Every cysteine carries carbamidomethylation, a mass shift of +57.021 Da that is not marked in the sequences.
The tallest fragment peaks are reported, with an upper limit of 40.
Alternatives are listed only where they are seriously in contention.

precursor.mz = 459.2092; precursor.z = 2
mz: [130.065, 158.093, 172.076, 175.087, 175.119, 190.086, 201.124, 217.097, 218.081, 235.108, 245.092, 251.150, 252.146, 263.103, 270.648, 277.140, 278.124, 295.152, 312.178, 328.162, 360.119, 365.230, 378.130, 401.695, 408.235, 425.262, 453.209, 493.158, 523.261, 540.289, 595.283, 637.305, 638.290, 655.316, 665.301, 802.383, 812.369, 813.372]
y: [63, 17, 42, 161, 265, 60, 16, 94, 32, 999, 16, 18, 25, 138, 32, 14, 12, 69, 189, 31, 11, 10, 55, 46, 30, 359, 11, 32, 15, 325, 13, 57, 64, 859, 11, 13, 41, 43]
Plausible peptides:
1) DFDDIHR, very strong
Mods: none; Formula: C39H56N12O14; Precursor error: -0.1 ppm; Matched intensity: 85%; Cleavages seen: 6 of 6; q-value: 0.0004; Neutral mass: 916.404 Da; Specificity: one end was not made by the enzyme; Residues whose order the peaks leave open: none
Explained peaks:
158.09	y1-NH3
175.12	y1
235.11	a2
245.09	b2-H2O
251.15	IH internal
263.10	b2
270.65	y4(2+)
295.15	y2-NH3
312.18	y2
328.16	y5(2+)
360.12	b3-H2O
378.13	b3
401.70	y6(2+)
408.24	y3-NH3
425.26	y3
493.16	b4
523.26	y4-NH3
540.29	y4
637.31	y5-H2O
638.29	y5-NH3
655.32	y5
802.38	y6

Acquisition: Sample species: Mus musculus. Sample details: material: soleus muscle fiber sarcoplasm, laser-microdissected; extract: tryptic digest. Proteolysis: trypsin. Instrument of acquisition: Q Exactive.